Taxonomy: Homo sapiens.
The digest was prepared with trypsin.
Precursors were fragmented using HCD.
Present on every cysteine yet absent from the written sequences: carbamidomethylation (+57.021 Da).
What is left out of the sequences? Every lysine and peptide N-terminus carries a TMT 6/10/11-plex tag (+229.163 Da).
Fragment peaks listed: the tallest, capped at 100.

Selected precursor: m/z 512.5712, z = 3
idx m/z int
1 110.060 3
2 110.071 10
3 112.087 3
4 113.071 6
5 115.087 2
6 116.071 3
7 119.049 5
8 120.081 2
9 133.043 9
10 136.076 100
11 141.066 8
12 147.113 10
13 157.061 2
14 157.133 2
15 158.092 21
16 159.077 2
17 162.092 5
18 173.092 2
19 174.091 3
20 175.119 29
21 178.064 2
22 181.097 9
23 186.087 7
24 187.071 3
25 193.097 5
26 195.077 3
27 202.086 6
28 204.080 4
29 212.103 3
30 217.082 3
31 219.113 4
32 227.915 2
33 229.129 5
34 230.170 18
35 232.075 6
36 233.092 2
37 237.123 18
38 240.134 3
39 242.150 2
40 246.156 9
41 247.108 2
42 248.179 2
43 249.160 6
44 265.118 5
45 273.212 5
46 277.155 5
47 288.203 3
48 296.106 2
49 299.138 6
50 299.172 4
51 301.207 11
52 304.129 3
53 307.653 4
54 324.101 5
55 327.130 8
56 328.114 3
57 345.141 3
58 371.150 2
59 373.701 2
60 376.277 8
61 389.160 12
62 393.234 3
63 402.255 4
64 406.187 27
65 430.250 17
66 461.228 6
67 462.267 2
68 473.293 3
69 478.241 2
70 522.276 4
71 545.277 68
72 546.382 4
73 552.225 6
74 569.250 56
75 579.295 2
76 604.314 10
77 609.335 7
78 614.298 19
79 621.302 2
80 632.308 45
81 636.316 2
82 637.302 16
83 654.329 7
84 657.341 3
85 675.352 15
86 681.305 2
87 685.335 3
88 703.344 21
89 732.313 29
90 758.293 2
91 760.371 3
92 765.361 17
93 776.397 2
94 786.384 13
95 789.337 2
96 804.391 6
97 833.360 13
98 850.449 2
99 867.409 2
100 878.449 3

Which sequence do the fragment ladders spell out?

The precursor's neutral mass is 1534.692 Da, given m/z 512.5712 and charge 3+.

Starting from water plus a proton (19.018), the y series reads from the C-terminus:
y1 175.119: +156.101 = R
y2 246.156: +71.037 = A
y3 406.187: +160.031 = C(+57.02)
y4 569.250: +163.063 = Y
y5 732.313: +163.063 = Y
y6 833.360: +101.047 = T
Delta mass, final y ion to intact peptide (MH+): 702.34 = an unread stretch

b series (read from the N-terminus; start 1.007, a proton):
b1 301.207: +300.200 = A with the terminal +229.16
b2 430.250: +129.043 = a gap consistent with E
b3 545.277: +115.027 = D
b4 632.308: +87.031 = S
b5 703.344: +71.036 = A
b6 804.391: +101.047 = T

Combined: A<gap 129.043>DSATYYCAR. These steps give only the mass of each gap.

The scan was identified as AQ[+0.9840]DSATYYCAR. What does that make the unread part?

129.043 Da is Q[+0.9840], whose residues add up to 129.043.
Whole peptide: calculated 1534.692 Da, measured 1534.692.

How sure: confident, 99%
Assigned peaks: 112.087 imm. R-NH3 | 133.043 imm. C(cam) | 136.076 imm. Y | 141.066 internal SA-H2O | 158.092 y(1)-NH3 | 159.077 internal SA | 173.092 internal AT | 175.119 y(1) | 204.080 internal CA-CO | 229.129 y(2)-NH3 | 230.170 tag ion | 232.075 internal CA | 237.123 internal TY-CO | 246.156 y(2) | 247.108 internal TY-H2O | 265.118 internal TY | 273.212 a(1) | 296.106 internal YC-CO | 301.207 b(1) | 324.101 internal YC | 389.160 y(3)-NH3 | 402.255 a(2) | 406.187 y(3) | 430.250 b(2) | 545.277 b(3) | 552.225 y(4)-NH3 | 569.250 y(4) | 604.314 a(4) | 614.298 b(4)-H2O | 632.308 b(4) | 675.352 a(5) | 685.335 b(5)-H2O | 703.344 b(5) | 732.313 y(5) | 776.397 a(6) | 786.384 b(6)-H2O | 804.391 b(6) | 833.360 y(6)